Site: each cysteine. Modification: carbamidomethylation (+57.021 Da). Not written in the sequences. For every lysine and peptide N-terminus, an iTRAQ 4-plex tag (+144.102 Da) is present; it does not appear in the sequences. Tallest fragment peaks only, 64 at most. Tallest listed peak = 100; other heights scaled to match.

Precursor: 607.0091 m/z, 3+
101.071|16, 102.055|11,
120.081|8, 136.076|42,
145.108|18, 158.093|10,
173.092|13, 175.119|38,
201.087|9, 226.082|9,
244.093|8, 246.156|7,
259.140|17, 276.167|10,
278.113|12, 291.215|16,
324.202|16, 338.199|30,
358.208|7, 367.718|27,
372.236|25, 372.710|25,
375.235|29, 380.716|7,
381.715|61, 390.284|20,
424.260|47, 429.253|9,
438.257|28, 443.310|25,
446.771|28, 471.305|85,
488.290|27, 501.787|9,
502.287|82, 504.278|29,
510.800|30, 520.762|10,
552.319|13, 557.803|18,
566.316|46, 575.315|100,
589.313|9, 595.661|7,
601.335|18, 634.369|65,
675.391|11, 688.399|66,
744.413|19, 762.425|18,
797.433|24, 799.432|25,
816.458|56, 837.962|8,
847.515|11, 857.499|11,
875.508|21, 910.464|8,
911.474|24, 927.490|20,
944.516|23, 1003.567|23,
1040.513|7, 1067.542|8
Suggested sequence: EKESLQQLAEVTR (firm, 99%)
Modified residues: only the fixed ones | From protein: Glucosidase 2 subunit beta (Prkcsh, O08795) | Residues: 123-135 | Species: Mus musculus | Observed mass: 1818.005 Da | Order taken from the database: E1-E3
What each peak is:
101.071|16 <immonium Q>, 102.055|11 <immonium E>,
120.081|8 <none>, 136.076|42 <none>,
145.108|18 <whole tag>, 158.093|10 <y1-NH3>,
173.092|13 <int(AE-CO)>, 175.119|38 <y1>,
201.087|9 <int(AE)>, 226.082|9 <none>,
244.093|8 <none>, 246.156|7 <a1>,
259.140|17 <y2-NH3>, 276.167|10 <y2>,
278.113|12 <none>, 291.215|16 <none>,
324.202|16 <none>, 338.199|30 <b3²⁺>,
358.208|7 <y3-NH3>, 367.718|27 <none>,
372.236|25 <none>, 372.710|25 <b4-H2O²⁺>,
375.235|29 <y3>, 380.716|7 <none>,
381.715|61 <b4²⁺>, 390.284|20 <none>,
424.260|47 <none>, 429.253|9 <b5-H2O²⁺>,
438.257|28 <b5²⁺>, 443.310|25 <none>,
446.771|28 <none>, 471.305|85 <none>,
488.290|27 <none>, 501.787|9 <none>,
502.287|82 <b6²⁺>, 504.278|29 <y4>,
510.800|30 <none>, 520.762|10 <none>,
552.319|13 <none>, 557.803|18 <b7-NH3²⁺>,
566.316|46 <b7²⁺>, 575.315|100 <y5>,
589.313|9 <none>, 595.661|7 <none>,
601.335|18 <prec-NH3³⁺>, 634.369|65 <none>,
675.391|11 <b3>, 688.399|66 <y6>,
744.413|19 <b4-H2O>, 762.425|18 <b4>,
797.433|24 <none>, 799.432|25 <y7-NH3>,
816.458|56 <y7>, 837.962|8 <none>,
847.515|11 <a5>, 857.499|11 <b5-H2O>,
875.508|21 <b5>, 910.464|8 <none>,
911.474|24 <none>, 927.490|20 <y8-NH3>,
944.516|23 <y8>, 1003.567|23 <b6>,
1040.513|7 <none>, 1067.542|8 <none>

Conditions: Material from Mus musculus was analysed. Sample conditions: material: sperm; itraq mix: Cmtm4 knockout and wild type. Enzyme: trypsin. The instrument in this experiment was Q Exactive.